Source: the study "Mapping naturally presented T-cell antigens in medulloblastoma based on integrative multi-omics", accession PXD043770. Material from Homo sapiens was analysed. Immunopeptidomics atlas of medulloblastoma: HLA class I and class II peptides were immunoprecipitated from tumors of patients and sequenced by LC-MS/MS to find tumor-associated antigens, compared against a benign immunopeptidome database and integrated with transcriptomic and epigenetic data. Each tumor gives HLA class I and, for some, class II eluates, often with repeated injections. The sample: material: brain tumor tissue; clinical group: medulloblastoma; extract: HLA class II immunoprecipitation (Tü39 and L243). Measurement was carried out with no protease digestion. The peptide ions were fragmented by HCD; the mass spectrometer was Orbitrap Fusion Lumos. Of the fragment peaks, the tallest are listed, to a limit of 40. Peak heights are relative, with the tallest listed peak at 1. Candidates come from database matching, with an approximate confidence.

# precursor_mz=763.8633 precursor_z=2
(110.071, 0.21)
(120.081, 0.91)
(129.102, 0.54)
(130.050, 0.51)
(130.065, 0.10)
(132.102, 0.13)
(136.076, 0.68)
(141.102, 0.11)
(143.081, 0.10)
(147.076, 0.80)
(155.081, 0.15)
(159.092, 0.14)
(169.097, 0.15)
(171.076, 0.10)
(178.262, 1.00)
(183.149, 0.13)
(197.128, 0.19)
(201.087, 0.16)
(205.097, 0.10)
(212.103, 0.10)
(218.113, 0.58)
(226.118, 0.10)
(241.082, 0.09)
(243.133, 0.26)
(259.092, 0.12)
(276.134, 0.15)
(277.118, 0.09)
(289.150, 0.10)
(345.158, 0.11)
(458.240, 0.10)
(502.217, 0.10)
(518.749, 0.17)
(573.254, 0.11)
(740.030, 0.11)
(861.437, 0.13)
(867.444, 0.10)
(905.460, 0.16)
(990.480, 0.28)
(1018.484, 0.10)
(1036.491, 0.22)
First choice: FGAFSINPAMMAAAQ
Estimated probability: 0.99
Share of listed intensity explained: 47%; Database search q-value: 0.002; Protein match: TAR DNA-binding protein 43 (TARDBP, Q13148); Residues: 313-327; Precursor neutral mass: 1525.712 Da; Residues the ladder does not order: F1-G2, F4-M10, M11-A12
Annotated peaks: 147.08 = y1, 218.11 = y2, 289.15 = y3, 205.10 = b2, 276.13 = b3, 1036.49 = b10, 130.05 = y1-NH3, 201.09 = y2-NH3, 1018.48 = b10-H2O, 141.10 = int(PA-CO), 143.08 = int(AA), 169.10 = int(PA), 212.10 = int(NP), 345.16 = int(MAAA), 502.22 = int(PAMMA), 573.25 = int(PAMMAA), 120.08 = imm(F)